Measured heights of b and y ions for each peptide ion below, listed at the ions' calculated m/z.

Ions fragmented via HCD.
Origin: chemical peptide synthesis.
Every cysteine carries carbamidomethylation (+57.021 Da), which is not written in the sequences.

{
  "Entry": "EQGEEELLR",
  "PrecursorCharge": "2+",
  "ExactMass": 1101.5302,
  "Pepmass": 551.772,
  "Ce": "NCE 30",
  "peak_list": [[175.119, 22, "y1"], [258.108, 9, "b2"], [288.203, 24, "y2"], [401.287, 26, "y3"], [487.251, 2, "y8^2"], [530.330, 34, "y4"], [659.372, 52, "y5"], [788.415, 12, "y6"], [845.436, 100, "y7"]]
}

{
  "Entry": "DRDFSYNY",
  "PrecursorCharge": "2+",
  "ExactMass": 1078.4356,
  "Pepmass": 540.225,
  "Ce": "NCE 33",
  "peak_list": [[182.081, 61, "y1"], [272.135, 5, "b2"], [296.124, 15, "y2"], [311.135, 2, "b5^2"], [387.162, 14, "b3"], [392.667, 2, "b6^2"], [534.231, 23, "b4"], [621.263, 100, "b5"], [784.326, 62, "b6"], [898.369, 67, "b7"]]
}

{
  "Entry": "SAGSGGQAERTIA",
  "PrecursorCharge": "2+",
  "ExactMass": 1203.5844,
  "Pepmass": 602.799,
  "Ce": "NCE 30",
  "peak_list": [[159.076, 56, "b2"], [203.139, 8, "y2"], [216.098, 41, "b3"], [303.130, 30, "b4"], [360.151, 5, "b5"], [451.210, 14, "b10^2"], [460.288, 24, "y4"], [501.734, 45, "b11^2"], [523.765, 8, "y11^2"], [558.276, 10, "b12^2"], [559.283, 7, "y12^2"], [589.330, 32, "y5"], [660.367, 66, "y6"], [788.426, 19, "y7"], [845.448, 43, "y8"], [901.412, 8, "b10"], [902.469, 100, "y9"], [989.501, 25, "y10"], [1002.460, 31, "b11"], [1046.522, 58, "y11"]]
}

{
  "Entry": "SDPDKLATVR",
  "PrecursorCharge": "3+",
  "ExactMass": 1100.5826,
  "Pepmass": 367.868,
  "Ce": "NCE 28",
  "peak_list": [[175.119, 13, "y1"], [203.066, 41, "b2"], [274.187, 8, "y2"], [344.229, 19, "y6^2"], [375.235, 28, "y3"], [401.743, 19, "y7^2"], [446.272, 62, "y4"], [450.269, 100, "y8^2"], [507.783, 5, "y9^2"], [559.356, 61, "y5"], [687.451, 35, "y6"], [802.478, 32, "y7"]]
}